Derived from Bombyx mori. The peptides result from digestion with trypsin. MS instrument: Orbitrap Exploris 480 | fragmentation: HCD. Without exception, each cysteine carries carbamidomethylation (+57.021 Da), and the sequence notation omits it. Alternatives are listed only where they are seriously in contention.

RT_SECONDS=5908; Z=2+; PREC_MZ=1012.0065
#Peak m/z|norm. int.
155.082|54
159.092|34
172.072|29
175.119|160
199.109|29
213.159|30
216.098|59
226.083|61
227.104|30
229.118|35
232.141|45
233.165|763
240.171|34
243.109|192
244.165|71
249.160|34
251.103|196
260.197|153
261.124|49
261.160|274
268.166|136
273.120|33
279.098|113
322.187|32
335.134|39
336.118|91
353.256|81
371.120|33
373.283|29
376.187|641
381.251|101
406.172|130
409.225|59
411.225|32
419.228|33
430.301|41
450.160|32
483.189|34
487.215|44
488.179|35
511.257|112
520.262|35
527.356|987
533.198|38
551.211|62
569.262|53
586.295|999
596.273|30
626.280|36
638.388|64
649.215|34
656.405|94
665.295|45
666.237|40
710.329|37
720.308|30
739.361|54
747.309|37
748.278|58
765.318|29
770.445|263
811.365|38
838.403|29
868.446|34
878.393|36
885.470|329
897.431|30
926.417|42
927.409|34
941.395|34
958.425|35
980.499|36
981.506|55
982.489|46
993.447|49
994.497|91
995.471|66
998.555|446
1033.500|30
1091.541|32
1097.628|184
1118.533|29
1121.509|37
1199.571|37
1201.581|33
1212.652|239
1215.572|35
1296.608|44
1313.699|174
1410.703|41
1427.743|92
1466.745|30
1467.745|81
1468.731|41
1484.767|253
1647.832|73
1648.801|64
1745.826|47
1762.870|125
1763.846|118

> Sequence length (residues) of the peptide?
Residues: 18.

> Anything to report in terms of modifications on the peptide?
No reportable modification.

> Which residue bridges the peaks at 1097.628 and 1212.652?
It works out to 115.024, which fits aspartate (D) (residue mass 115.027).

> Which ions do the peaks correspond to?
| m/z | ion |
|---|---|
| 155.082 | PG internal |
| 172.072 | GN internal |
| 199.109 | EP-CO internal |
| 213.159 | VL internal |
| 216.098 | NT internal |
| 227.104 | EP internal |
| 229.118 | ID internal |
| 233.165 | a2 |
| 251.103 | DY-CO internal |
| 260.197 | y2 |
| 261.160 | b2 |
| 268.166 | PGL internal |
| 273.120 | GNT internal |
| 279.098 | DY internal |
| 335.134 | YGN internal |
| 336.118 | DYG internal |
| 373.283 | y3 |
| 376.187 | b3 |
| 381.251 | PGLI internal |
| 430.301 | y4 |
| 527.356 | y5 |
| 596.273 | b5 |
| 638.388 | y6-H2O |
| 656.405 | y6 |
| 770.445 | y7 |
| 811.365 | b7 |
| 868.446 | y8-NH3 |
| 885.470 | y8 |
| 998.555 | y9 |
| 1097.628 | y10 |
| 1121.509 | b10-NH3 |
| 1212.652 | y11 |
| 1313.699 | y12 |
| 1410.703 | y13-NH3 |
| 1427.743 | y13 |
| 1466.745 | y14-H2O |
| 1467.745 | y14-NH3 |
| 1484.767 | y14 |
| 1647.832 | y15 |
| 1745.826 | b16-H2O |
| 1762.870 | y16 |

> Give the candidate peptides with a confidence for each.
1. FIDYGNTDVLDNEPGLIK | very strong